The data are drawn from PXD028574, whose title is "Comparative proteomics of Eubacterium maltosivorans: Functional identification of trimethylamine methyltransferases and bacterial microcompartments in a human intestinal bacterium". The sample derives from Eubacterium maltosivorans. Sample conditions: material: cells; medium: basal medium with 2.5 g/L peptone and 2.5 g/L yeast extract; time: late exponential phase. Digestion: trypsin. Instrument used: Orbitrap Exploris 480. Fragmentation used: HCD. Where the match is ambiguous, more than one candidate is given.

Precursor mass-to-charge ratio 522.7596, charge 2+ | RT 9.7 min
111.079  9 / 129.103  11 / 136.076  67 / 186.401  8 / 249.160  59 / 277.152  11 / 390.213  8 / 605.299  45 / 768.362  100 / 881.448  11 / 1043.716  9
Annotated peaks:
390.21	y3 +TNR
605.30	y5 +SQ
768.36	y6 +Y
881.45	y7 +L
277.15	b2 +YL
249.16	a2
136.08	imm(Y)
Candidates, best first:
1) YLYSQTNR - secure
PTMs: none | Chemical formula: C46H69N13O15 | Monoisotopic mass: 1043.5036 Da | Error: +1.0 ppm | Bonds covered: 4 of 7 | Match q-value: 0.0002 | Protein's organism: Eubacterium maltosivorans | Order not fixed by the main ion series: S4-Q5, T6-R8